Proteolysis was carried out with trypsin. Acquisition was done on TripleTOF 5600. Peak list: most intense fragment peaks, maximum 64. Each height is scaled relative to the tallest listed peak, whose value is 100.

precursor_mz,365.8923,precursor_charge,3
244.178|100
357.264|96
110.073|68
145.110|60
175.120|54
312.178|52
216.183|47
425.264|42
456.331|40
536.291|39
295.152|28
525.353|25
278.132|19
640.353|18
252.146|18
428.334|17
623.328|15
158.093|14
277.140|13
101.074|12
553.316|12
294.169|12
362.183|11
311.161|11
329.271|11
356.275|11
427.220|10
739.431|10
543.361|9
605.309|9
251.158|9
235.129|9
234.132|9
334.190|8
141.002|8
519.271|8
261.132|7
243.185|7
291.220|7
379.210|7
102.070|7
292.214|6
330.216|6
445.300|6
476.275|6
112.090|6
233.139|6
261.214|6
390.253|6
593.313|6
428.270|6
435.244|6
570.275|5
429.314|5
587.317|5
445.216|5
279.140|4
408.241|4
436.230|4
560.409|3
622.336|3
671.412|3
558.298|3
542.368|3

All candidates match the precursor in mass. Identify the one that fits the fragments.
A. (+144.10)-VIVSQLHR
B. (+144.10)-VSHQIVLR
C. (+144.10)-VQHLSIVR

Option A.

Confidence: 99%
What each peak is: 110.073 = imm(H), 145.110 = cleaved tag, 158.093 = y1-NH3, 175.120 = y1, 216.183 = a1, 244.178 = b1, 294.169 = y2-H2O, 295.152 = y2-NH3, 312.178 = y2, 329.271 = a2, 357.264 = b2, 379.210 = int. QLH, 408.241 = y3-NH3, 425.264 = y3, 428.334 = a3, 456.331 = b3, 525.353 = b4-H2O, 536.291 = y4-NH3, 543.361 = b4, 553.316 = y4, 622.336 = y5-H2O, 623.328 = y5-NH3, 640.353 = y5, 671.412 = b5, 739.431 = y6